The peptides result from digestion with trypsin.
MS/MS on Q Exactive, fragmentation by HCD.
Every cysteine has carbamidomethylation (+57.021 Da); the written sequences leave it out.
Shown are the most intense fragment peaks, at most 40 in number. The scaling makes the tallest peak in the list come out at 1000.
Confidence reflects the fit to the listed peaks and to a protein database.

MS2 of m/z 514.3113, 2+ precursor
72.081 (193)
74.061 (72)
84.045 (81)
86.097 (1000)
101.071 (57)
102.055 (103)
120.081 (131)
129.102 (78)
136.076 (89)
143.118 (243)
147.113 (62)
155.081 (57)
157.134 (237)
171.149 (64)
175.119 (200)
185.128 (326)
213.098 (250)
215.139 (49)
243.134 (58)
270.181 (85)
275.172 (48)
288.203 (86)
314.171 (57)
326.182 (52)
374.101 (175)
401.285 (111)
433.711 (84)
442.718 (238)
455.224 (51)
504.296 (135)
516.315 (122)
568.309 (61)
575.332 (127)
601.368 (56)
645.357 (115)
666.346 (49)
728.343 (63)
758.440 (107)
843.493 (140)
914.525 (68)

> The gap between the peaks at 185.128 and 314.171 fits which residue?
For a gap of 129.043, the match is glutamate (E), with residue mass 129.043.

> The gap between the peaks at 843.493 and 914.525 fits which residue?
The residue matching the gap of 71.032 is alanine (A), residue mass 71.037.

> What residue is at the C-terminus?
It is lysine (K).

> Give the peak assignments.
{"imm V": 72.081, "imm E-H2O": 84.045, "imm L/I": 86.097, "imm Q": 101.071, "imm E": 102.055, "y1-H2O": 129.102, "y1": 147.113, "a2": 157.134, "b2": 185.128, "b3": 314.171, "y7": 843.493, "y8": 914.525}

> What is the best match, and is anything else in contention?
IAEVLNQLK, probability 95%

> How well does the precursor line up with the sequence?
Compared with the calculated m/z (514.3109), the error amounts to +0.7 ppm.

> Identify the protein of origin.
Desmoplakin (DSP, P15924), residues 719 to 727.